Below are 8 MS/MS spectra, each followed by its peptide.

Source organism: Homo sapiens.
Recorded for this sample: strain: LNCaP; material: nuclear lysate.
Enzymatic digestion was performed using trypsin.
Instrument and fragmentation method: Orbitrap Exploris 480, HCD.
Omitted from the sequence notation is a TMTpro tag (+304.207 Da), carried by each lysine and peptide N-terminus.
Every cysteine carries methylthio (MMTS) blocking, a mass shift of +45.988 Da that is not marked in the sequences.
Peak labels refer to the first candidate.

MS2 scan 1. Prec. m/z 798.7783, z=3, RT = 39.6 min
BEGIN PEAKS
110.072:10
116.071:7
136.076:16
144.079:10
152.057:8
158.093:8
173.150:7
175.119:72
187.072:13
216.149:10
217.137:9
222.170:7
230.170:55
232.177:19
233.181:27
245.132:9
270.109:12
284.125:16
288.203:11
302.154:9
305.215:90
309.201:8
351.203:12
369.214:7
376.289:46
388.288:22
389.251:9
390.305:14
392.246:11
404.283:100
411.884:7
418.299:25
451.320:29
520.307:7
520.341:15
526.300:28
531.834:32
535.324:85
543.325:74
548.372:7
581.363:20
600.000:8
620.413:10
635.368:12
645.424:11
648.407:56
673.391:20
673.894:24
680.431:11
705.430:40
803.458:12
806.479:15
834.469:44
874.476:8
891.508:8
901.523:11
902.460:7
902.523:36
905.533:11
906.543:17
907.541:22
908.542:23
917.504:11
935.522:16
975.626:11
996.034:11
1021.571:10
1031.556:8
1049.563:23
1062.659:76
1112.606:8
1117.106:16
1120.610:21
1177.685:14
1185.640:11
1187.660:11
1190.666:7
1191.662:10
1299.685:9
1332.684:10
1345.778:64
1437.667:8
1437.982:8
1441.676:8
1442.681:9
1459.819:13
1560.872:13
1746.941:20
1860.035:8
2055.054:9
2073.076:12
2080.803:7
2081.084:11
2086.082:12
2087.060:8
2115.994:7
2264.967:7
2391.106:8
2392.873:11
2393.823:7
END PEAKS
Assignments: {"175.119": "y1", "288.203": "y2", "389.251": "y3", "543.325": "y5", "975.626": "y6", "1062.659": "y7", "531.834": "y7²⁺", "1177.685": "y8", "1345.778": "y10", "673.391": "y10²⁺", "1459.819": "y11", "1560.872": "y12", "1746.941": "y14", "996.034": "y16²⁺", "404.283": "b1", "535.324": "b2", "648.407": "b3", "705.430": "b4", "834.469": "b5", "935.522": "b6", "1049.563": "b7", "1332.684": "b10", "158.093": "y1-NH3", "526.300": "y5-NH3", "917.504": "b6-H2O", "1031.556": "b7-H2O", "376.289": "a1", "620.413": "a3", "806.479": "a5", "1021.571": "a7", "187.072": "internal GE", "217.137": "internal ML-CO", "245.132": "internal ML", "284.125": "internal PAD", "302.154": "internal MLG", "369.214": "internal PGTI", "520.341": "internal SK", "635.368": "internal DSK", "803.458": "internal PADSK", "305.215": "whole tag", "673.894": "y10²⁺ 13C"}
Hits: {"VMLGETNPADSKPGTIR": "very strong"}
Calculated mass: 2393.3234 Da; Bonds covered: 14 of 16; Order taken from the database: P8-A9, P13-G14

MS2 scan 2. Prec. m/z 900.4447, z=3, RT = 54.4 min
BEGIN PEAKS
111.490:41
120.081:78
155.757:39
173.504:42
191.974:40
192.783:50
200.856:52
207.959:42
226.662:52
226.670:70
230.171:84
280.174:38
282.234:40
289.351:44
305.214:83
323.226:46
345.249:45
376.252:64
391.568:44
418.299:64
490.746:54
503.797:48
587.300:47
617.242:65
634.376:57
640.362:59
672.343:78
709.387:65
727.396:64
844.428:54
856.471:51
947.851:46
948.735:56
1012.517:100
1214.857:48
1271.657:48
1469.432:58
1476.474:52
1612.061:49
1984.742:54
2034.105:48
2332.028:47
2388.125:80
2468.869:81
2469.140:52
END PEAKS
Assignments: {"672.343": "y6", "844.428": "y8", "1012.517": "y10", "376.252": "b1", "640.362": "b3", "727.396": "b4", "709.387": "b4-H2O", "120.081": "Imm-F", "305.214": "whole tag"}
Hits: {"AYTSPLIDM(ox)FNNPATAAPNSQR": "strong"}
Calculated mass: 2698.3346 Da; Bonds covered: 6 of 21; Source protein: BAR/IMD domain-containing adapter protein 2-like 1 (BAIAP2L1, Q9UHR4); Order taken from the database: Y2-T3, P5-N12, P13-A14, T15-A16, A17-R22

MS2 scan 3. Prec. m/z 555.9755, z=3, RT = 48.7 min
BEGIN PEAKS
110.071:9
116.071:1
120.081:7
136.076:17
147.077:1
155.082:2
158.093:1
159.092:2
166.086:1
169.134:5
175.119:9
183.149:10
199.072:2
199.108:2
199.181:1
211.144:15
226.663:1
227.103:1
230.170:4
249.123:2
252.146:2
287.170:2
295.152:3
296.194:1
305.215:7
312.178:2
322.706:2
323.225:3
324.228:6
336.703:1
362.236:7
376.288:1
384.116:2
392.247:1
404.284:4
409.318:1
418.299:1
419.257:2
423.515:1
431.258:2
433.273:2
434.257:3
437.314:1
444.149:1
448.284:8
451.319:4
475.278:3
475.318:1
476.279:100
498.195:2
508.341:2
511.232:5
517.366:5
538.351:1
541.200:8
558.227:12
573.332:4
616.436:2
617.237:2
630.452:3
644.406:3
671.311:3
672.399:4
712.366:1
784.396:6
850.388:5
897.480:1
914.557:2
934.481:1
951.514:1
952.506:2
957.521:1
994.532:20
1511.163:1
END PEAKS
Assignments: {"175.119": "y1", "312.178": "y2", "558.227": "y4", "671.311": "y5", "784.396": "y6", "897.480": "y7", "994.532": "y8", "362.236": "b1", "476.279": "b2", "573.332": "b3", "672.399": "b4", "158.093": "y1-NH3", "295.152": "y2-NH3", "444.149": "y3-NH3", "541.200": "y4-NH3", "448.284": "a2", "644.406": "a4", "183.149": "internal PI-CO", "211.144": "internal PI", "324.228": "internal PIL", "384.116": "internal PCH", "437.314": "internal PILI", "110.071": "Imm-H", "305.215": "whole tag"}
Hits: {"GNPVPILIPCHR": "very strong"}
Calculated mass: 1664.9179 Da; Bonds covered: 10 of 11; Source protein: Methylated-DNA--protein-cysteine methyltransferase (MGMT, P16455); Order taken from the database: P9-C10

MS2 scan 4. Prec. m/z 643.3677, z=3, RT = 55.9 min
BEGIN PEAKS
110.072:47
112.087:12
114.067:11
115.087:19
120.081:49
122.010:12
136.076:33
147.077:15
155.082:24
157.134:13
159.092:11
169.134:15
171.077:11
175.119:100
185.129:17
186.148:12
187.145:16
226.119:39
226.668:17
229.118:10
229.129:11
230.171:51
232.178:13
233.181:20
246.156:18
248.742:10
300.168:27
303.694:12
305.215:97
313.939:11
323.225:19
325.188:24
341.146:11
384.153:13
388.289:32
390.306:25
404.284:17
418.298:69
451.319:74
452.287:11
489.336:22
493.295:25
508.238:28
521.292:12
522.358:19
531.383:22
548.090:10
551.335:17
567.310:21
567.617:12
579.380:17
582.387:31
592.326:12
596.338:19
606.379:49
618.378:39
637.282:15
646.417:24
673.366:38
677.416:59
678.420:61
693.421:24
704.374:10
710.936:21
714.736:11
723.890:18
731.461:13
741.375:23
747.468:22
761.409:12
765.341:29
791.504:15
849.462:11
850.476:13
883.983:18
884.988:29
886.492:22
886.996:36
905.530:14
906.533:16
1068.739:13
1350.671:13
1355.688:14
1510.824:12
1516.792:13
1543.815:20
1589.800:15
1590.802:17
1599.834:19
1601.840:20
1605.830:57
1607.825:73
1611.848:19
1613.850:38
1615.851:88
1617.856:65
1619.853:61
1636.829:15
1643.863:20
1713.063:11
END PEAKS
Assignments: {"175.119": "y1", "246.156": "y2", "508.238": "y4", "637.282": "y5", "765.341": "y6", "418.298": "b1", "489.336": "b2", "618.378": "b3", "731.461": "b4", "582.387": "b5²⁺", "646.417": "b6²⁺", "710.936": "b7²⁺", "229.129": "y2-NH3", "390.306": "a1", "112.087": "Imm-R-NH3", "305.215": "whole tag"}
Hits: {"LAELKQECLAR": "very strong"}
Calculated mass: 1927.0880 Da; Bonds covered: 9 of 10; Source protein: SAP domain-containing ribonucleoprotein (SARNP, P82979); Order taken from the database: C8-L9

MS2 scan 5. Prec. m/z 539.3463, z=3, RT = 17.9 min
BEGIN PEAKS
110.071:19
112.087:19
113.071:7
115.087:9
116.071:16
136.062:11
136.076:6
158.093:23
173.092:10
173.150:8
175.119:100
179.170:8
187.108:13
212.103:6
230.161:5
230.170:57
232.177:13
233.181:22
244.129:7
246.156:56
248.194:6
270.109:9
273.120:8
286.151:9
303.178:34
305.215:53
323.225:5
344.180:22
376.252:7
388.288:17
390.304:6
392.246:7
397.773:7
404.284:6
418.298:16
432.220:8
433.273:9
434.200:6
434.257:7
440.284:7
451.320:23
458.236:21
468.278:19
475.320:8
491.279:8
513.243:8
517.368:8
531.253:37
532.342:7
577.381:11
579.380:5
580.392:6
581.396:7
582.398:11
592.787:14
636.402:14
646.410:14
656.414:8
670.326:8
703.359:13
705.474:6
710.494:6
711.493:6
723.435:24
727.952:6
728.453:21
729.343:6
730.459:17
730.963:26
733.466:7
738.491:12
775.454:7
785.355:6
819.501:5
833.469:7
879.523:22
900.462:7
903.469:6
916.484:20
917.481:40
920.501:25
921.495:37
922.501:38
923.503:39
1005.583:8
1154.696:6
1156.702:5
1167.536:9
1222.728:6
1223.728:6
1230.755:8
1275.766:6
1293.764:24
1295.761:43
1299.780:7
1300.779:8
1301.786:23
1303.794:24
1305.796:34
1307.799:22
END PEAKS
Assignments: {"451.320": "y1", "579.380": "y2", "636.402": "y3", "723.435": "y4", "879.523": "y6", "397.773": "b2²⁺", "305.215": "whole tag"}
Hits: {"KGVSGQK": "strong"}
Calculated mass: 1615.0239 Da; Bonds covered: 6 of 6; Source protein: Ubiquitin-associated protein 2-like (UBAP2L, Q14157); Order taken from the database: none

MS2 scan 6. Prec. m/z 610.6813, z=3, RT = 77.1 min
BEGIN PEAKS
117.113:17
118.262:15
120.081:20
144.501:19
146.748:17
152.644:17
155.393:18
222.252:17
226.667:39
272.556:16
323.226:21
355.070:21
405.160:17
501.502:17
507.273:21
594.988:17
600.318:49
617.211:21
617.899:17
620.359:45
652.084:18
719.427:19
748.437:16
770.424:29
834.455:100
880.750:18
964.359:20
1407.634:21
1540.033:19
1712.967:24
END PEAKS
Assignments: {"600.318": "y2", "770.424": "y4", "507.273": "b2", "620.359": "b3", "719.427": "b4", "834.455": "b5"}
Hits: {"DSLVDIIGICK": "very strong"}
Calculated mass: 1829.0288 Da; Bonds covered: 6 of 10; Source protein: Replication protein A 70 kDa DNA-binding subunit (RPA1, P27694); Order taken from the database: D1-S2, G8-I9, C10-K11

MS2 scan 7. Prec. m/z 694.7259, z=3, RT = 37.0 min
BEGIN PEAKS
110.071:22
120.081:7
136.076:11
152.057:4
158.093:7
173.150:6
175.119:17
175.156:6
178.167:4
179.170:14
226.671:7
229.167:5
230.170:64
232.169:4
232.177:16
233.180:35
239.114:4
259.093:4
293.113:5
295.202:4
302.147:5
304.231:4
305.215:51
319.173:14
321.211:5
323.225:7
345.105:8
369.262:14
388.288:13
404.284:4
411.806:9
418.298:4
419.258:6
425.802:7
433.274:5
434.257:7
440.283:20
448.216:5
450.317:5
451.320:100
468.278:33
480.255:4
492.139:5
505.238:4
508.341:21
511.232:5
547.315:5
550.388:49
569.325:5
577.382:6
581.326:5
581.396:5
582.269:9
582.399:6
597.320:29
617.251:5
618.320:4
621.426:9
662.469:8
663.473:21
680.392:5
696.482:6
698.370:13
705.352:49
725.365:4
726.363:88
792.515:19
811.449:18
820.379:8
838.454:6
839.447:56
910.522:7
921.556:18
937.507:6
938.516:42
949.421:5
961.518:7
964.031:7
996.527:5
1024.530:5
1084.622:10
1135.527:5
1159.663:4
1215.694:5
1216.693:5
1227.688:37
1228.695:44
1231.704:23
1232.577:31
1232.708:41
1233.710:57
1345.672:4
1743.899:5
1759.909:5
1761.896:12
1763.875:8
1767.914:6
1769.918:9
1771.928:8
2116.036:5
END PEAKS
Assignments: {"175.119": "y1", "319.173": "y3", "448.216": "y4", "505.238": "y5", "618.320": "y6", "705.352": "y7", "820.379": "y8", "949.421": "y9", "1135.527": "y11", "1232.577": "y12", "1345.672": "y13", "369.262": "b1²⁺", "425.802": "b2²⁺", "158.093": "y1-NH3", "302.147": "y3-NH3", "305.215": "whole tag"}
Hits: {"KIPSVEDSLGEGSR": "strong"}
Calculated mass: 2081.1614 Da; Bonds covered: 11 of 13; Source protein: 182 kDa tankyrase-1-binding protein (TNKS1BP1, Q9C0C2); Order taken from the database: S4-V5, G12-S13

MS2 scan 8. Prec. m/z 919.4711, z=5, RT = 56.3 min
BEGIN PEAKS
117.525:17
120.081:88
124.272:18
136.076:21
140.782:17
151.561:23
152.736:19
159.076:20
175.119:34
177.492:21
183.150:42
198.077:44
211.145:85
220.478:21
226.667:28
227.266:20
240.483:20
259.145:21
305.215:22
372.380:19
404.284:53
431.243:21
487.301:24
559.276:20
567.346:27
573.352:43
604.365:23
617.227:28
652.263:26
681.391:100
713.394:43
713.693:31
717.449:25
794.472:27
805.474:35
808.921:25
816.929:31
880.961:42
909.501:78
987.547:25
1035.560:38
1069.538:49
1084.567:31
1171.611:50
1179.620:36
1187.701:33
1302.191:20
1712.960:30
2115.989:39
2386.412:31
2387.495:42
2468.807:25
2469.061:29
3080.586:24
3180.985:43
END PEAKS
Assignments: {"175.119": "y1", "487.301": "y5", "713.394": "y7", "573.352": "y8²⁺", "816.929": "y12²⁺", "880.961": "y13²⁺", "1035.560": "y16²⁺", "404.284": "b1", "567.346": "b2", "681.391": "b3", "794.472": "b4", "909.501": "b5", "1069.538": "b16²⁺", "431.243": "internal PPHV", "120.081": "Imm-F", "136.076": "Imm-Y", "305.215": "whole tag"}
Hits: {"VYNLDFNPPHVHGIDDVTGEPLVQQEDDKPEAVAAR": "strong"}
Calculated mass: 4592.3433 Da; Bonds covered: 13 of 35; Source protein: Adenylate kinase 4, mitochondrial (AK4, P27144); Order taken from the database: F6-D16, V17-E20, P21-V23, Q25-D28, P30-E31, A32-A35